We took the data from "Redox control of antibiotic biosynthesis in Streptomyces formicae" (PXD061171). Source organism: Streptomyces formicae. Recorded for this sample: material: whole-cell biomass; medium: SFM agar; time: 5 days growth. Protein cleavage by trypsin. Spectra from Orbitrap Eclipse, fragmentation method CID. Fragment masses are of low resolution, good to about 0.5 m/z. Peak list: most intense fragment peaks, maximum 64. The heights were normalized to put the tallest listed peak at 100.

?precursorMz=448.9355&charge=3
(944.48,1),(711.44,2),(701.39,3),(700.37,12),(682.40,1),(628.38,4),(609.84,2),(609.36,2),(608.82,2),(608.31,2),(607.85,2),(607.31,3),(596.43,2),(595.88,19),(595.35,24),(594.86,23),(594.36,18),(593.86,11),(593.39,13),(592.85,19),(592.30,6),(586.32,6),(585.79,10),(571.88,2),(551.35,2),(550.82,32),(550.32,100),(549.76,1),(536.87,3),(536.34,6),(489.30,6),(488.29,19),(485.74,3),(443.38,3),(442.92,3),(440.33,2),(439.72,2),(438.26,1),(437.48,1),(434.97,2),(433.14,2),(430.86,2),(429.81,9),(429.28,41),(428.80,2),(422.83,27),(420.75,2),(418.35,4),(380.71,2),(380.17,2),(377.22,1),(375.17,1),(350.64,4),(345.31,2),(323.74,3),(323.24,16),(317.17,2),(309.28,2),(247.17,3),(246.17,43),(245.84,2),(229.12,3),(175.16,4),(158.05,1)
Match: (+304.21)-LARPDIEAR
Confidence in the match: confident
Formula: C52[13C]7H102N16[15N]2O17; Calculated monoisotopic mass: 1343.7846 Da; Explained intensity: 41%; Bonds covered: 7 of 8; From protein: Transcriptional regulator, TetR family (KY5_4078c, A0A291QC63); Organism: Streptomyces formicae; Observed mass: 1343.785 Da; Residues whose order the peaks leave open: P4-D5
Fragment assignments: b7(2+) = 550.32, y2 = 246.17, y4 = 488.29, b3(2+) = 323.24, y6 = 700.37, b8(2+) = 585.79, b3-NH3 = 628.38, b1 = 418.35, y1 = 175.16, y6(2+) = 350.64, b6(2+) = 485.74, y2-NH3 = 229.12, y6 13C = 701.39, y7(2+) = 428.80